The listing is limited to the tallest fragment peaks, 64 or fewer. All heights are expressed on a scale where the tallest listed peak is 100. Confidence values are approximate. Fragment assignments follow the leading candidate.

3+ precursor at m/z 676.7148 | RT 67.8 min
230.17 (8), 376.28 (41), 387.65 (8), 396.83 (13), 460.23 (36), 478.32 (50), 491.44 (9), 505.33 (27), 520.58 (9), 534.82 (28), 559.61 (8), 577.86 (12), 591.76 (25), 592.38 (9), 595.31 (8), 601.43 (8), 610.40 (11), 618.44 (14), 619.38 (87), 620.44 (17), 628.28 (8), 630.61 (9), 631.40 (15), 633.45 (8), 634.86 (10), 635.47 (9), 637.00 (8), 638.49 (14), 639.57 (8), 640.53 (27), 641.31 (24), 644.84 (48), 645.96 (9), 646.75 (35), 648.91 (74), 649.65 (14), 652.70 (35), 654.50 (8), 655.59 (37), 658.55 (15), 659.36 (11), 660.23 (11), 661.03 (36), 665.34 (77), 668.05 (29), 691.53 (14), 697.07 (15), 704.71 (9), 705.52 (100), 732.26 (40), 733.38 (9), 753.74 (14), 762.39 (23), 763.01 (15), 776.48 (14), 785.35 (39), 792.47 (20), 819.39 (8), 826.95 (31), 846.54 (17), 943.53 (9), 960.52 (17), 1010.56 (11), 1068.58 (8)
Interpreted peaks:
376.28,y1
505.33,y2
619.38,y3
732.26,y4
846.54,y5
960.52,y6
792.47,b5
396.83,b5++
478.32,b6++
1068.58,b7
534.82,b7++
591.76,b8++
648.91,b9++
705.52,b10++
762.39,b11++
826.95,b12++
601.43,y3-H2O
943.53,y6-NH3
387.65,b5-H2O++
620.44,y3 isotope
733.38,y4 isotope
Call: (tmt)-PNHTIYINNLNEK(tmt)
Confidence in the match: 99%
Elemental formula: C85[13C]8H148N22[15N]2O26
Precursor mass error: +1.0 ppm
Matched intensity: 46%
Cleavages seen: 8 of 12
Species: Homo sapiens
Measured neutral mass: 2027.123 Da

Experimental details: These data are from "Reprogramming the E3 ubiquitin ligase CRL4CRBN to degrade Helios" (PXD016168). Sample from Homo sapiens. Recorded for this sample: run type: fraction series; strain: Jurkat; material: cells; health: T-cell acute lymphoblastic leukemia cell line; time: 4 hours; tmt channels: vehicle (DMSO) x3, ALV1 1 µM, ALV2 1 µM; fraction: 7. The peptides come from proteins digested with trypsin. Run on Orbitrap Fusion Lumos, fragmented with CID. Fragments were measured at unit resolution, so match them within 0.5 m/z.